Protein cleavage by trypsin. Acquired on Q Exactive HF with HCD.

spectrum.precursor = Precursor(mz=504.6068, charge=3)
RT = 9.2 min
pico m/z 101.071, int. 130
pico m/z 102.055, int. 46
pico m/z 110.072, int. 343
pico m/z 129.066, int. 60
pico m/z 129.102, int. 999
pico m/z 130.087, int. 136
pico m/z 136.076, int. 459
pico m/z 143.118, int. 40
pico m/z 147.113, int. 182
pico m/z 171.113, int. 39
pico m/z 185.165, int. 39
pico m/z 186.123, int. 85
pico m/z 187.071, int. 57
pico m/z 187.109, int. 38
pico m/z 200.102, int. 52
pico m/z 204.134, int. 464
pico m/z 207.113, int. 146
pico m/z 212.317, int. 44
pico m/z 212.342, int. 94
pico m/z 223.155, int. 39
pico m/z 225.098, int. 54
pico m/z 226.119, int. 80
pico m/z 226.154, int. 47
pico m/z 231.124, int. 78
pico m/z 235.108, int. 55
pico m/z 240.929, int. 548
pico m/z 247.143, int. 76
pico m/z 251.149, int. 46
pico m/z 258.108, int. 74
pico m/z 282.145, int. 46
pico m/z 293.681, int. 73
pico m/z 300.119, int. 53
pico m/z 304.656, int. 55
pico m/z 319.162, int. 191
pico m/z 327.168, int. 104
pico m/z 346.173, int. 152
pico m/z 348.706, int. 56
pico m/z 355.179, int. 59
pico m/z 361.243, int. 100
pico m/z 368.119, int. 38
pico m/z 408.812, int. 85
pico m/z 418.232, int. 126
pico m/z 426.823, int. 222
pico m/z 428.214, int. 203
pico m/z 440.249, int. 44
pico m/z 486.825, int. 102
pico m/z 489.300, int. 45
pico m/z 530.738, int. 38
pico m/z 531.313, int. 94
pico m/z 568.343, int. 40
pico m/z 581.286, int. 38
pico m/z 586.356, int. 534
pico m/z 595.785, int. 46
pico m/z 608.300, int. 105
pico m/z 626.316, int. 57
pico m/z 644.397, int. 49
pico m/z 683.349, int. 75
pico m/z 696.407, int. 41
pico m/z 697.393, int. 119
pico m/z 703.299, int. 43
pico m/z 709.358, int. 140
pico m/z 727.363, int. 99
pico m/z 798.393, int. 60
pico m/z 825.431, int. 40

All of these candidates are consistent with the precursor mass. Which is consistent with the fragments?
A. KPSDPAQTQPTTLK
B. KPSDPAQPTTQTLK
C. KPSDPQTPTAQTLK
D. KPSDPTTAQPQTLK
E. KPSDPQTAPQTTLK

KPSDPTTAQPQTLK, option D. b and y ion matches: 5 for A, 6 for B, 7 for C, 11 for D and 6 for E.

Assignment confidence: confident, 99%
Assignments:
mz,ion
101.071,immonium Q
129.102,y1-H2O
130.087,y1-NH3
147.113,y1
226.154,b2
293.681,y5++
300.119,internal PSD
304.656,b6-H2O++
327.168,internal PQT
348.706,y6-H2O++
355.179,b7-H2O++
361.243,y3
428.214,b4
440.249,internal PQTL
489.300,y4
568.343,y5-H2O
586.356,y5
608.300,b6-H2O
626.316,b6
683.349,b13++
696.407,y6-H2O
697.393,y6-NH3
709.358,b7-H2O
727.363,b7
798.393,b8